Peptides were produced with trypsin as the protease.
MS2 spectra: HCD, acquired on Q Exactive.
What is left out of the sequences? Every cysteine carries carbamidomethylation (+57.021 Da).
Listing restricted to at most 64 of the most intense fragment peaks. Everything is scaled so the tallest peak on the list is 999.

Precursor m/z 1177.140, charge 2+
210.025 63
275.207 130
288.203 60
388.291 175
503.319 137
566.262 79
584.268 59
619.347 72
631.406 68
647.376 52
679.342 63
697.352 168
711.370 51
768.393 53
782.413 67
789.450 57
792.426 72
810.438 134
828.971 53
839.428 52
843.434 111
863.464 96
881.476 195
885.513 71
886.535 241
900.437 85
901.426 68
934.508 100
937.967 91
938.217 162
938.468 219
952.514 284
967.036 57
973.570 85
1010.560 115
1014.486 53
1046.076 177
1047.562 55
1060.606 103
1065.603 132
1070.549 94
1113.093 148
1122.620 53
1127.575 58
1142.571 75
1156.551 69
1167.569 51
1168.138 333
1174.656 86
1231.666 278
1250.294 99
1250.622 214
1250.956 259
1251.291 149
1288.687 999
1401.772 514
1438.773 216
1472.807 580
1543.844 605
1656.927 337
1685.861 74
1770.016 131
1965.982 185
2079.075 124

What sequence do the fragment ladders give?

The neutral mass is 2352.265 Da for the 2+ precursor at m/z 1177.140.

y series, C-terminal end first, starting from the mass of water plus a proton (19.018):
y2 275.207: +256.189 = possibly K + K
y3 388.291: +113.084 = L/I
y4 503.319: +115.028 = D
y5 631.406: +128.087 = K
y ion 886.535: +255.129 = a stretch of undetermined residues
y ion 973.570: +87.035 = S
y ion 1060.606: +87.036 = S
y ion 1174.656: +114.050 = N
y ion 1231.666: +57.010 = G
y ion 1288.687: +57.021 = G
y ion 1401.772: +113.085 = L/I
y ion 1472.807: +71.035 = A
y ion 1543.844: +71.037 = A
y ion 1656.927: +113.083 = L/I
y ion 1770.016: +113.089 = L/I
What remains between the final y ion and the whole peptide (MH+)? 583.26 = a stretch of undetermined residues

Here is the b series, read from the N-terminus and starting from a proton (1.007):
b ion 584.268: +583.261 = a stretch of undetermined residues
b ion 697.352: +113.084 = L/I
b ion 810.438: +113.086 = L/I
b ion 881.476: +71.038 = A
b ion 952.514: +71.038 = A
b ion 1065.603: +113.089 = L/I
b ion 1122.620: +57.017 = G
b ion 1965.982: +843.362 = a stretch of undetermined residues
b ion 2079.075: +113.093 = L/I
Remainder from the last b ion to MH+ minus water: 256.19 = possibly K + K

Putting the steps together: (583.261 Da)LLAALGGNSS(255.129 Da)KDL(256.189 Da). This is not a full sequence. L stands for leucine or isoleucine, which have the same mass.

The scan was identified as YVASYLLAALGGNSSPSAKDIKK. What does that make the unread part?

YVASY accounts for the 583.261 gap (calc. 583.264).
PSA accounts for the 255.129 gap (calc. 255.122).
KK accounts for the 256.189 gap (calc. 256.190).
Its calculated mass is 2352.269 Da, and the precursor gives 2352.265.

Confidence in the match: high
Fragment matches:
275.207  y2
388.291  y3
503.319  y4
566.262  b5-H2O
584.268  b5
631.406  y5
679.342  b6-H2O
697.352  b6
792.426  b7-H2O
810.438  b7
828.971  y17++
863.464  b8-H2O
881.476  b8
885.513  y18++
886.535  y8
934.508  b9-H2O
952.514  b9
967.036  y19++
973.570  y9
1010.560  y20++
1046.076  y21++
1060.606  y10
1065.603  b10
1122.620  b11
1168.138  precursor-H2O++
1174.656  y11
1231.666  y12
1288.687  y13
1401.772  y14
1472.807  y15
1543.844  y16
1656.927  y17
1770.016  y18
1965.982  b20
2079.075  b21